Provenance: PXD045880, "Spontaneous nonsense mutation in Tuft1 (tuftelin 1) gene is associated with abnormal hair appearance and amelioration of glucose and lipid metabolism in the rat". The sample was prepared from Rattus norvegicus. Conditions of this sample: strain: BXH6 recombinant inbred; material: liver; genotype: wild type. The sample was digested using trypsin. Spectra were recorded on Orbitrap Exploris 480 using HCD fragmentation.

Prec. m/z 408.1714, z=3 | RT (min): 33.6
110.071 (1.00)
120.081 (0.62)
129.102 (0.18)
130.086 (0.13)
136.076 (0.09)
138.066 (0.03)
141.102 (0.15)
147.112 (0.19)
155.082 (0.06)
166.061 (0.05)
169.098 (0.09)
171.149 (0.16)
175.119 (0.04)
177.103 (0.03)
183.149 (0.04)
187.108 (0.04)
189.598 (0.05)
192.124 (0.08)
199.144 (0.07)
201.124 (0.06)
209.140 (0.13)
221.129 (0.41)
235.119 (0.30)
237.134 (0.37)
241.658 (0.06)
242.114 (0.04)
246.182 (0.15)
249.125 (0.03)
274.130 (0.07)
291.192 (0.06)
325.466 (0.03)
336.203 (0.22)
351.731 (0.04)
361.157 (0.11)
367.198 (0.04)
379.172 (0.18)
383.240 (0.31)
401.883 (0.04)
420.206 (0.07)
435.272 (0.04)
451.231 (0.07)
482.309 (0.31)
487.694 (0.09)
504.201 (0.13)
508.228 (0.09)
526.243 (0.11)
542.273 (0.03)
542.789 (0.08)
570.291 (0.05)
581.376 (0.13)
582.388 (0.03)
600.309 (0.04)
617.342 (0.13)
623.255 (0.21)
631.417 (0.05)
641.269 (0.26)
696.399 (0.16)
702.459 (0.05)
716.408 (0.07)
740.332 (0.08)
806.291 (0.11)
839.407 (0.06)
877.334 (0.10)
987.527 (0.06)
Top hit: TFPAC(+45.99)DGSHNK
Certainty: 98%
Mods: methylthio (MMTS) blocking on C5
Error: +1.4 ppm
Explained intensity: 35%
Bond coverage: 5 of 10
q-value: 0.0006
From protein: CDGSH iron-sulfur domain-containing protein 2 (Cisd2, A0ABK0LB68)
Residues: 106-116
Neutral mass: 1221.492 Da
Order not fixed by the main ion series: T1-F2, C5-D6, G7-N10
Matched peaks: 110.071 [H immonium], 120.081 [F immonium], 129.102 [y1-18], 130.086 [y1-17], 147.112 [y1], 221.129 [a2], 249.125 [b2], 325.466 [y9(3+)], 487.694 [y9(2+)], 542.273 [y5], 806.291 [y7], 877.334 [y8]
Looks chimeric with: HPGSFDVVHVK (3+), giving 235.119 [b2], 246.182 [y2], 379.172 [b4], 383.240 [y3], 482.309 [y4], 526.243 [b5], 581.376 [y5], 641.269 [b6], 740.332 [b7], 839.407 [b8], 987.527 [y9]